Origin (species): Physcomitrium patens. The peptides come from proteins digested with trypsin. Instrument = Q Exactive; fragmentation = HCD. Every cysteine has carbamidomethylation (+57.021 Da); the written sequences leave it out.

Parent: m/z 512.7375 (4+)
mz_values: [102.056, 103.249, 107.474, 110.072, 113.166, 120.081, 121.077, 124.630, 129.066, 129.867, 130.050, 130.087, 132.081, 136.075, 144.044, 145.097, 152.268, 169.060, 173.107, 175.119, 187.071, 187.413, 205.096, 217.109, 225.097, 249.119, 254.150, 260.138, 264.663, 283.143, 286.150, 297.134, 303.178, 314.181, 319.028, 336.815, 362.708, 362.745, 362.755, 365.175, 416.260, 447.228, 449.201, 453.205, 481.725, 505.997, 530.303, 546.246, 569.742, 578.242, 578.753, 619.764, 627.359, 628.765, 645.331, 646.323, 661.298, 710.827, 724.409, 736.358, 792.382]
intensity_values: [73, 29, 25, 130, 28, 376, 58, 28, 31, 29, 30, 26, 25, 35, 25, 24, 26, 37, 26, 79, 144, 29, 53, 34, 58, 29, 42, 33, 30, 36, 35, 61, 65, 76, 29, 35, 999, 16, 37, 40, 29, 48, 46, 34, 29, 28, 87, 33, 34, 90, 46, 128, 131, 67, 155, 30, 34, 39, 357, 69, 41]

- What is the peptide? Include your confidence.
  HSGRPGGM[Oxidation]TEETFDNLQR
Chance of being right: 98%

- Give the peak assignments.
  175.12 = y1 | 303.18 = y2 | 416.26 = y3 | 530.30 = y4 | 645.33 = y5 | 447.23 = y7^2 | 225.10 = b2 | 217.11 = b7^3 | 449.20 = b9^2 | 578.24 = b11^2 | 628.77 = b12^2 | 286.15 = y2-17 | 569.74 = b11-17^2 | 619.76 = b12-18^2 | 102.06 = Imm-E | 110.07 = Imm-H | 120.08 = Imm-F

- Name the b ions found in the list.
  b2, b7, b9, b11 and b12.

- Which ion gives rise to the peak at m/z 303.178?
  m/z 303.178 is due to y2, that is, the last 2 residues (QR), charge 1+.